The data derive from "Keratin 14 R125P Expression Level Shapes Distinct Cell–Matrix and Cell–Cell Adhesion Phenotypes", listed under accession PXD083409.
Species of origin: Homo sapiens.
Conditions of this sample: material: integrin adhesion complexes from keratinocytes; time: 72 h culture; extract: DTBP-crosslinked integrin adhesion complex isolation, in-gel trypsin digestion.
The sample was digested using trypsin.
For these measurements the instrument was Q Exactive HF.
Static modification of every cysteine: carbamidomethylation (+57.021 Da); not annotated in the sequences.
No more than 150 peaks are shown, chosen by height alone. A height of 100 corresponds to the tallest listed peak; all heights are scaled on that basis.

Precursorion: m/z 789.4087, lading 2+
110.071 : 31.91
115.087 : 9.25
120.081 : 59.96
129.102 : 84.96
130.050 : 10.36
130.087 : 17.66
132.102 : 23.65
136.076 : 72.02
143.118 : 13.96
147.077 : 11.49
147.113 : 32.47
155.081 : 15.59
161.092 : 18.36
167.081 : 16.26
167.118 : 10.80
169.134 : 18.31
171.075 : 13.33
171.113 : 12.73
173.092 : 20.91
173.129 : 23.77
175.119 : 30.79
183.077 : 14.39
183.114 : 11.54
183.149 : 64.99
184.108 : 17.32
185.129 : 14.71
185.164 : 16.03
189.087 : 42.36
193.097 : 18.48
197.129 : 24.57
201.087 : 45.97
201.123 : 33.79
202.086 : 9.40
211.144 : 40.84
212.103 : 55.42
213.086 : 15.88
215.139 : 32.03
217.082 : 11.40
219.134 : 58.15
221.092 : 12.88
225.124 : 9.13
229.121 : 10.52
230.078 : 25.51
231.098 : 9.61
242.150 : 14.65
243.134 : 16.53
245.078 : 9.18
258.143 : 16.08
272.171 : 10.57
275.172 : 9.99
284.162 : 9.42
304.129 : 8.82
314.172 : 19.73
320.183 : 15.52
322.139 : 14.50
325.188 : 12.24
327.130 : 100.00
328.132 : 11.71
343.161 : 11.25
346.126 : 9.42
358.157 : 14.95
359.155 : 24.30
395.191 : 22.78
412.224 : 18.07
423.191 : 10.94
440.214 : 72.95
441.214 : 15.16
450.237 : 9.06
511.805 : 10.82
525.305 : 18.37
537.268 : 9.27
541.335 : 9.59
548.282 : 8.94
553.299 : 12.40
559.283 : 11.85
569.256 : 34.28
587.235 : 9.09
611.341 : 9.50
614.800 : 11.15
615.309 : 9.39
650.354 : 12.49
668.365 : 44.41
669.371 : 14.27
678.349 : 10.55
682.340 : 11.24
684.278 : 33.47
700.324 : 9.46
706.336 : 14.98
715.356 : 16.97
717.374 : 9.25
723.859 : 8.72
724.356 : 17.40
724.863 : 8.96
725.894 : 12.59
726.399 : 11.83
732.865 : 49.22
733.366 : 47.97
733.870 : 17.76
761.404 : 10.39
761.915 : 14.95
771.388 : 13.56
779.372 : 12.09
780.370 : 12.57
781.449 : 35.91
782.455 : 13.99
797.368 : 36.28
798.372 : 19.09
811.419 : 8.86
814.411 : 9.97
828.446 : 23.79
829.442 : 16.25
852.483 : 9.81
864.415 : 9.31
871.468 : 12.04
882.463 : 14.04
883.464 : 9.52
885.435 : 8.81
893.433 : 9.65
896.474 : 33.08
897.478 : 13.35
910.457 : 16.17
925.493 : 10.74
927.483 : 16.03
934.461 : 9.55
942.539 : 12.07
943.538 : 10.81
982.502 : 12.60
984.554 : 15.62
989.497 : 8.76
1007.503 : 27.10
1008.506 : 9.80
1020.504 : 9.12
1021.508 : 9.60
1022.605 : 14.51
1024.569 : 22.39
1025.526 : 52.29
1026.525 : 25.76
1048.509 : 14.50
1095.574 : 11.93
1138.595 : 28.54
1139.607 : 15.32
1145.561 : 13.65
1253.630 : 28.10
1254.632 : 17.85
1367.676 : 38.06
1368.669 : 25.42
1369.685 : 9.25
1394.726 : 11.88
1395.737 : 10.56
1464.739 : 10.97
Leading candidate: LPNDLEDLKGYTSL
Match probability: 99%
Competing matches: none close
Modifications: none | Formula: C70H112N16O25 | Calculated mass: 1576.7985 Da | Share of listed intensity explained: 47% | Cleavages seen: 12 of 13 | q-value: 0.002 | Protein: Laminin subunit alpha-3 (LAMA3, Q16787) | Position in protein: 2403-2416
Peak labels:
- 132.102: y1
- 136.076: imm Y
- 183.149: a2
- 201.123: y2-H2O
- 211.144: b2
- 219.134: y2
- 304.129: internal GYT-H2O
- 320.183: y3
- 322.139: internal GYT
- 325.188: b3
- 327.130: internal PND
- 328.132: internal PND isotope
- 343.161: internal NDL
- 423.191: b4-NH3
- 440.214: b4
- 441.214: b4 isotope
- 450.237: internal KGYT
- 525.305: a5
- 548.282: b10++
- 553.299: b5
- 569.256: internal PNDLE
- 650.354: y6-H2O
- 668.365: y6
- 669.371: y6 isotope
- 682.340: b6
- 715.356: b13-NH3++
- 723.859: b13++
- 724.356: y13-NH3++
- 724.863: y13-NH3++ isotope
- 732.865: y13++
- 733.366: y13++ isotope
- 733.870: y13++ 2nd isotope
- 779.372: b7-H2O
- 781.449: y7
- 782.455: y7 isotope
- 797.368: b7
- 798.372: b7 isotope
- 882.463: a8
- 883.464: a8 isotope
- 893.433: b8-NH3
- 896.474: y8
- 897.478: y8 isotope
- 910.457: b8
- 1007.503: y9-H2O
- 1008.506: y9-H2O isotope
- 1021.508: b9-NH3
- 1025.526: y9
- 1026.525: y9 isotope
- 1095.574: b10
- 1138.595: y10
- 1139.607: y10 isotope
- 1253.630: y11
- 1254.632: y11 isotope
- 1367.676: y12
- 1368.669: y12 isotope
- 1464.739: y13